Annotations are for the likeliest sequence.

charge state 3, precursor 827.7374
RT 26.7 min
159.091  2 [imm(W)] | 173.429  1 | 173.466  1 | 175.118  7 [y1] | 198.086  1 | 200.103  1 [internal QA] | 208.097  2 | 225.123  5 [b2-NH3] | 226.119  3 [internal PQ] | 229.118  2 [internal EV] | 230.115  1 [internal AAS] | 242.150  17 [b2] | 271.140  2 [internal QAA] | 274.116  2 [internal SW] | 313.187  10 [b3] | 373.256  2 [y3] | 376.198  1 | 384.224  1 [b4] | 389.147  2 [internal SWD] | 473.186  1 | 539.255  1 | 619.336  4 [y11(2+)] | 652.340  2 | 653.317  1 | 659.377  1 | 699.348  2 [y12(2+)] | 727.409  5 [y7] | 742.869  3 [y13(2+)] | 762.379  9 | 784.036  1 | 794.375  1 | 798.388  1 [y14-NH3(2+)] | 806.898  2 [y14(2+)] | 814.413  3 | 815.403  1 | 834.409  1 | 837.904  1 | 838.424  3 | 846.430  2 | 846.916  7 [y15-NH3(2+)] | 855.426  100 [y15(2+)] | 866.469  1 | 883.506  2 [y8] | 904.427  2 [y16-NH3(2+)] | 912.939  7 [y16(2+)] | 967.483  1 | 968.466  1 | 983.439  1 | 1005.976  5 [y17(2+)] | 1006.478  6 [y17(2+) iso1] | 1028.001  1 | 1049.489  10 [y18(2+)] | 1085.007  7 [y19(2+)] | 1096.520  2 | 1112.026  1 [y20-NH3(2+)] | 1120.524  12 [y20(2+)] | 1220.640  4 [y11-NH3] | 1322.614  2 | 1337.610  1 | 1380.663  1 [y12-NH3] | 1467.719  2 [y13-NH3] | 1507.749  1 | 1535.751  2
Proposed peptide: LQAASWDPQSC[+57.0215]PQERPAGEVVR (confident, 99%)
Mass error: +1.5 ppm
Share of listed intensity explained: 83%
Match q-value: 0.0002
From protein: Membrane protein MLC1 (Mlc1, Q8VHK5)
Position in protein: 340-361
Taxon: Mus musculus
Precursor neutral mass: 2480.190 Da

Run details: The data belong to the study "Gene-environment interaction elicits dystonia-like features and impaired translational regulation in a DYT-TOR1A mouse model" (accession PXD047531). The sample derives from Mus musculus. Tissue lysed in RIPA buffer, acetone precipitated, reduced and alkylated, separated by SDS-PAGE, each lane cut into 15 slices and digested in-gel with trypsin; nanoLC-MS/MS on Orbitrap Fusion, 30 min C18 gradient, HCD, data-dependent label-free acquisition. Conditions of this sample: material: cerebral cortex; treatment: naive (no nerve injury); fraction: 5. The digesting enzyme was trypsin. The instrument was Orbitrap Fusion, and the fragmentation method was HCD.